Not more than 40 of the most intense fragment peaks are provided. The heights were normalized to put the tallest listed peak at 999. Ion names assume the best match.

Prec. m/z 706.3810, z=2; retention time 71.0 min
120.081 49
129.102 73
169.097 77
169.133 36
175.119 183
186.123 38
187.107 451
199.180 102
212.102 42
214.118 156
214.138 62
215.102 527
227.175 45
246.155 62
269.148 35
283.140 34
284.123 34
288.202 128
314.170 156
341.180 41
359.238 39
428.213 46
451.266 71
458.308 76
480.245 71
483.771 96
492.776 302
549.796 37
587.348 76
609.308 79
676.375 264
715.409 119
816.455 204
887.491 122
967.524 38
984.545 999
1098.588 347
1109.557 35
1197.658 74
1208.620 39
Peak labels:
175.119 → y_1
246.155 → y_2
359.238 → y_3
458.308 → y_4
587.348 → y_5
715.409 → y_6
816.455 → y_7
887.491 → y_8
984.545 → y_9
492.776 → y_9^2
1098.588 → y_10
549.796 → y_10^2
1197.658 → y_11
215.102 → b_2
314.170 → b_3
428.213 → b_4
967.524 → y_9-17
483.771 → y_9-18^2
187.107 → a_2
169.097 → int PA
186.123 → int VN-28
212.102 → int NP
214.118 → int VN
283.140 → int NPA
Peptide call: DVVNPATQEVLAR
Confidence in the match: confident
Mods: none | Theoretical neutral mass: 1410.7467 Da | Precursor mass error: +0.5 ppm | Bond coverage: 11 of 12 | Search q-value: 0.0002 | Residues whose order the peaks leave open: D1-V2

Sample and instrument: Proteolysis was carried out with trypsin. The peptides were measured on Q Exactive HF.